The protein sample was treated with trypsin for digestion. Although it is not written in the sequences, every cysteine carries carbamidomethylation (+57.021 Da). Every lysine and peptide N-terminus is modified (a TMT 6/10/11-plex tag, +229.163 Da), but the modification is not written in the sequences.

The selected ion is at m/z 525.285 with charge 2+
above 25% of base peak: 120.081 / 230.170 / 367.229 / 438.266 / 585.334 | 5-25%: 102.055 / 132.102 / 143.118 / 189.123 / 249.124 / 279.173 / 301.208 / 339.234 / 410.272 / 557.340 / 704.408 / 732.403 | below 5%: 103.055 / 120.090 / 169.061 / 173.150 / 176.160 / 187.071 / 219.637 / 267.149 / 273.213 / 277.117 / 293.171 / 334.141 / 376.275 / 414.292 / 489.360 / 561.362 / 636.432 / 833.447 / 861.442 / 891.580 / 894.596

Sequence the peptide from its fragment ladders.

The precursor ion (m/z 525.285, charge 2+) has a neutral mass of 1048.555 Da.

b series (read from the N-terminus; start 1.007, a proton):
b1 367.229: +366.222 = H with the terminal +229.16
b2 438.266: +71.037 = A
b3 585.334: +147.068 = F
b4 732.403: +147.069 = F
b5 861.442: +129.039 = E
Final b -> MH+ less water: 170.11 = tentatively A + V, or G + L/I, order unknown

Combined: HAFFE[170.11 Da]. These steps give only the mass of each gap.

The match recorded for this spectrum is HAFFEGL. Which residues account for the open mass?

GL weighs 170.106, for the gap of 170.11.
Peptide mass: 1048.554 Da (calculated).

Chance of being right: 98%
Interpreted peaks: 132.102: y1 | 189.123: y2 | 367.229: b1 | 438.266: b2 | 585.334: b3 | 732.403: b4 | 861.442: b5 | 339.234: a1 | 410.272: a2 | 557.340: a3 | 704.408: a4 | 833.447: a5 | 169.061: internal-EG-H2O | 187.071: internal-EG | 249.124: internal-FE-CO | 277.117: internal-FE | 334.141: internal-FEG | 102.055: imm(E) | 120.081: imm(F) | 230.170: cleaved tag